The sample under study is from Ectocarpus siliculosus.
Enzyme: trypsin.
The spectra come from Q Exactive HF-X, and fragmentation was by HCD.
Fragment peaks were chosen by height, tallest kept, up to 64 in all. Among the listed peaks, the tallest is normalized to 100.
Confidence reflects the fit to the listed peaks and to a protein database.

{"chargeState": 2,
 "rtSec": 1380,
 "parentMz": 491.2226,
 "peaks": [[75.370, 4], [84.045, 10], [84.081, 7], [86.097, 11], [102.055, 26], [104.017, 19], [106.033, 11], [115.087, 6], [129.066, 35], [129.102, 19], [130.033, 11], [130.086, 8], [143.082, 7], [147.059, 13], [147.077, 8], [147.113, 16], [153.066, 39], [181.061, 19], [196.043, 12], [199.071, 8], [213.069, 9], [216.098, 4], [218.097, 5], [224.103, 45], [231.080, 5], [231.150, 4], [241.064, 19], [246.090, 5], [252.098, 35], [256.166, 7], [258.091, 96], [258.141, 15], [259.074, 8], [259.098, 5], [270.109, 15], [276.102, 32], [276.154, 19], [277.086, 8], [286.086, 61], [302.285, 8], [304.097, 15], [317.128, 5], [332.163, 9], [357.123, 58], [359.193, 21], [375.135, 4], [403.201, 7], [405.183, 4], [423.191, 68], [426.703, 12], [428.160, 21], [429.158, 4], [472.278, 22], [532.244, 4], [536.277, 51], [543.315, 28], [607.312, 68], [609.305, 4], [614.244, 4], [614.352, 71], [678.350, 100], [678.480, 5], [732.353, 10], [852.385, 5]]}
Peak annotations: 147.113: y1, 276.154: y2, 423.191: y3, 536.277: y4, 607.312: y5, 678.350: y6, 426.703: y7(2+), 304.097: b2, 375.135: b3, 129.102: y1-H2O, 130.086: y1-NH3, 359.193: y3-CH4SO, 405.183: y3-H2O, 472.278: y4-CH4SO, 543.315: y5-CH4SO, 614.352: y6-CH4SO, 286.086: b2-H2O, 357.123: b3-H2O, 428.160: b4-H2O, 102.055: a1, 276.102: a2, 115.087: internal AA-CO, 143.082: internal AA, 218.097: internal C(+71.04)A-CO, 246.090: internal C(+71.04)A, 256.166: internal AAI, 259.074: internal M(+15.99)E-H2O, 277.086: internal M(+15.99)E, 317.128: internal C(+71.04)AA, 332.163: internal AIM(+15.99), 403.201: internal AAIM(+15.99), 84.045: imm(E-H2O), 84.081: imm(K-NH3), 86.097: imm(L/I)
Peptide: EC(+71.04)AAIM(+15.99)EK [0.90]
PTMs: propionamide on C2 and oxidation on M6
Chemical formula: C39H68N10O15S2
Theoretical neutral mass: 980.4307 Da
Precursor mass error: -0.1 ppm
Matched intensity: 63%
Backbone bonds with an ion: 7 of 7
Precursor neutral mass: 980.431 Da
Order taken from the database: none